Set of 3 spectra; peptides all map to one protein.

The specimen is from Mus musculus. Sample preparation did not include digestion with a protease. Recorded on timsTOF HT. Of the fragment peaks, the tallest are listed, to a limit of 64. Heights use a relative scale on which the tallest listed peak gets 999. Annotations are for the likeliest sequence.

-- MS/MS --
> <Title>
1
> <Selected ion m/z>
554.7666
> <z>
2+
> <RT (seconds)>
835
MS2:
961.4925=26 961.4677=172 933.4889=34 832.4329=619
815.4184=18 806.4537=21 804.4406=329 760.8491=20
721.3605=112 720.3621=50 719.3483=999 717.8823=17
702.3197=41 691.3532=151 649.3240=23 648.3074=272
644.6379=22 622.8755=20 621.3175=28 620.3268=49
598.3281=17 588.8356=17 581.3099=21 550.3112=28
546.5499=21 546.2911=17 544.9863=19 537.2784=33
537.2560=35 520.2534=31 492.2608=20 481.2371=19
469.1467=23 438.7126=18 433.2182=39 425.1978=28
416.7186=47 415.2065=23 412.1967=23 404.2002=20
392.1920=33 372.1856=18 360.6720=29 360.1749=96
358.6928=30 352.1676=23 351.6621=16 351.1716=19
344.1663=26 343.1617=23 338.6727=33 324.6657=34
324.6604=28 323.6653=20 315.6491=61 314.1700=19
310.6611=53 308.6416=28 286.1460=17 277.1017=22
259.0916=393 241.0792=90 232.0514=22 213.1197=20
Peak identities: 277.1017 y2 +EE, 286.1460 b2 +ER, 433.2182 b3 +F, 520.2534 b4 +S, 648.3074 b5 +Q, 324.6604 b5^2+, 719.3483 b6 +A, 360.1749 b6^2+, 832.4329 b7 +I, 416.7186 b7^2+, 961.4677 b8 +E, 481.2371 b8^2+, 259.0916 y2-H2O, 415.2065 b3-H2O, 315.6491 b5-H2O^2+, 702.3197 b6-NH3, 351.1716 b6-H2O^2+, 351.6621 b6-NH3^2+, 815.4184 b7-NH3, 691.3532 a6, 314.1700 AIE internal
Proposed peptides:
1. ERFSQAIEE | 0.99

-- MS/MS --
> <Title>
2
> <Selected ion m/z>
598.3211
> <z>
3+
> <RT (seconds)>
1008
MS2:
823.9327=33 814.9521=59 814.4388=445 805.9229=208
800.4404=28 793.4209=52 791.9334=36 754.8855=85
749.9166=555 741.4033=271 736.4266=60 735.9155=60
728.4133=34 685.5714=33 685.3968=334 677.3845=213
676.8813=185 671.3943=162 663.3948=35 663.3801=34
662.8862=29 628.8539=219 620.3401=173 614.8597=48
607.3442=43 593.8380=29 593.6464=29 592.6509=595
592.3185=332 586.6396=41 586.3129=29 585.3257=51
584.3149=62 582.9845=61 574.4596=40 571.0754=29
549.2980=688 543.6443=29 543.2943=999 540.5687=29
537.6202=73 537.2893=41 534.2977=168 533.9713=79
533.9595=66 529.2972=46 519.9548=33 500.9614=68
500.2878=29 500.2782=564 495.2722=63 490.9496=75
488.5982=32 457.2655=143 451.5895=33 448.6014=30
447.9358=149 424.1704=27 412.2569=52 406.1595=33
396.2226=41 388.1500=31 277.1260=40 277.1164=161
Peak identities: 424.1704 y3 +EEF, 754.8855 y12^2+, 412.2569 b6^2+, 529.2972 b8^2+ +FS, 628.8539 b10^2+ +QA, 685.3968 b11^2+ +I, 749.9166 b12^2+ +E, 814.4388 b13^2+ +E, 277.1164 y2-H2O, 406.1595 y3-H2O, 823.9327 y13-H2O^2+, 620.3401 b10-NH3^2+, 676.8813 b11-NH3^2+, 741.4033 b12-NH3^2+, 805.9229 b13-NH3^2+, 592.3185 precursor-H2O^3+, 592.6509 precursor-NH3^3+, 677.3845 b11-NH3^2+ M+1
Proposed peptides:
1. KRPRERFSQAIEEF | 0.99

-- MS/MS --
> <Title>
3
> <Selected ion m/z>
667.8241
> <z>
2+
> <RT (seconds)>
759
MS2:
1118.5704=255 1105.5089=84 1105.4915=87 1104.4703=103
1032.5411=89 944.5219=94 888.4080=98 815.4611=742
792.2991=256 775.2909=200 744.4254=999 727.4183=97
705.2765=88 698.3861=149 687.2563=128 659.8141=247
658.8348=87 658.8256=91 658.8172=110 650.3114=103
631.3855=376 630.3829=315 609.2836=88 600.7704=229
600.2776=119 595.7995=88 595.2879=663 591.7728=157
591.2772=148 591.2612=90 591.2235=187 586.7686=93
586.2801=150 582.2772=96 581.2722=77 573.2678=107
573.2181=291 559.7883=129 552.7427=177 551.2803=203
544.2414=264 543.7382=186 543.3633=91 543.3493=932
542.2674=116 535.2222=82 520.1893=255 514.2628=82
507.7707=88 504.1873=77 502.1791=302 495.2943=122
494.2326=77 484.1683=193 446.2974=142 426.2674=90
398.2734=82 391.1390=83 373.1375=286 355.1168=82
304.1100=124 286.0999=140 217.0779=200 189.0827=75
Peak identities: 446.2974 y4, 543.3493 y5 +P, 630.3829 y6 +S, 744.4254 y7 +N, 815.4611 y8 +A, 1118.5704 y11 +SSE, 559.7883 y11^2+, 217.0779 b2 +SE, 304.1100 b3 +S, 391.1390 b4 +S, 520.1893 b5 +E, 591.2235 b6 +A, 705.2765 b7 +N, 792.2991 b8 +S, 1104.4703 b11 +PKS, 552.7427 b11^2+, 609.2836 b12^2+ +I, 551.2803 y11-NH3^2+, 286.0999 b3-H2O, 373.1375 b4-H2O, 502.1791 b5-H2O, 573.2181 b6-H2O, 687.2563 b7-H2O, 543.7382 b11-H2O^2+, 600.2776 b12-H2O^2+, 600.7704 b12-NH3^2+, 658.8172 precursor-H2O^2+, 426.2674 PKSI internal
Proposed peptides:
1. SESSEANSPKSIV | 0.99

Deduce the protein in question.
Seminal vesicle secretory protein 6 (Svs6, Q64356).

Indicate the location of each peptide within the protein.
KRPRERFSQAIEEF (22-35), ERFSQAIEE (26-34), SESSEANSPKSIV (37-49).

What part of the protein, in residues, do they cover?
The peptides cover 27 of the 99 residues, i.e. 27%.